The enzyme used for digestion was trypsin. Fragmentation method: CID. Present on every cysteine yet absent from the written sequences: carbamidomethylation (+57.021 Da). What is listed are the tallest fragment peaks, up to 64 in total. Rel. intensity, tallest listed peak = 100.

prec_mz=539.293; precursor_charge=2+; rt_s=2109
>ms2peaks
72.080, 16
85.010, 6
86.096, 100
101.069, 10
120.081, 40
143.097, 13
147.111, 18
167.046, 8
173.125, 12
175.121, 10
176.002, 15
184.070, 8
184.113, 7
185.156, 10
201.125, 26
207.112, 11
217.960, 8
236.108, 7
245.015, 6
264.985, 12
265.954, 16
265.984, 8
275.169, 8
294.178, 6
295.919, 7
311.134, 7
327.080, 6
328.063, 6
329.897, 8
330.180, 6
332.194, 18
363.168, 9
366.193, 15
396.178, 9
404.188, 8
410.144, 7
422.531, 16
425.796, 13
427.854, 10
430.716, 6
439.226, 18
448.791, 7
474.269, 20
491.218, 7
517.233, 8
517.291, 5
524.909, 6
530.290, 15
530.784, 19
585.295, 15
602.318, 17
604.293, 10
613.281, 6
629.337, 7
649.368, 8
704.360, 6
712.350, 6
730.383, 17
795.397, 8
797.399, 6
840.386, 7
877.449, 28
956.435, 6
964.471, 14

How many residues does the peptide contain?
It contains 11 residues.

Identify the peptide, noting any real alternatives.
ISFQQAAGGAK (confidence 90%)

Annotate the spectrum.
Imm-L/I = 86.096, Imm-F = 120.081, y9 = 877.449, b2 = 201.125, y6 = 474.269, precursor-NH3^2 = 530.784, y4 = 332.194, y1 = 147.111, y9^2 = 439.226, y8 = 730.383, y7 = 602.318, y7-NH3 = 585.295, precursor-H2O^2 = 530.290, y10 = 964.471, a2 = 173.125, b5 = 604.293, Imm-Q = 101.069, internal-FQQ = 404.188, y3 = 275.169, y9-NH3^2 = 430.716, b3-H2O = 330.180